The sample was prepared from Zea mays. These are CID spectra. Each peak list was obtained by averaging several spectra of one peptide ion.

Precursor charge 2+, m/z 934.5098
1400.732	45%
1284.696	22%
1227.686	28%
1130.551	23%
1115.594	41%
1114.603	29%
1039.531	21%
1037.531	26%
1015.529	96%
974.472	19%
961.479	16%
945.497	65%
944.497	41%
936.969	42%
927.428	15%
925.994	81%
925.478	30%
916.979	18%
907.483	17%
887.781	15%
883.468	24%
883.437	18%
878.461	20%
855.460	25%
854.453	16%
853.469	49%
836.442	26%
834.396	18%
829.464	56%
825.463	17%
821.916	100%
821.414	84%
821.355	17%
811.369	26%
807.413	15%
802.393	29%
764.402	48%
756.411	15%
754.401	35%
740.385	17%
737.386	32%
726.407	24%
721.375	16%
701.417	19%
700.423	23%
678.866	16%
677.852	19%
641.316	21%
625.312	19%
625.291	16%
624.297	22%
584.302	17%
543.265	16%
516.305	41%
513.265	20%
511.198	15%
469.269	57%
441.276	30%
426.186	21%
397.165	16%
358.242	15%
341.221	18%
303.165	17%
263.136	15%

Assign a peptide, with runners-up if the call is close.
{"LLNQN(deam)GLVADEAIDLLR": "95%"}

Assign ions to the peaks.
341.221	b3
441.276	a4
469.269	b4
516.305	y4
584.302	b5
624.297	b6-NH3
625.291	b6-NH3 isotope
641.316	b6
700.423	y6
701.417	y6 isotope
726.407	a7
737.386	b7-NH3
754.401	b7
764.402	y14++
821.414	y15++
821.916	y15++ isotope
825.463	a8
829.464	y7
836.442	b8-NH3
853.469	b8
907.483	b9-NH3
925.478	parent-H2O++
925.994	parent-NH3++
944.497	y8
1015.529	y9
1039.531	b10
1114.603	y10
1227.686	y11
1284.696	y12

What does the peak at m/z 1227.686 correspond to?
mz=1227.686; ion=y11; description=the last 11 residues (LVADEAIDLLR), charge 1+

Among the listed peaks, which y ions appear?
y4, y6, y7, y8, y9, y10, y11, y12, y14 and y15.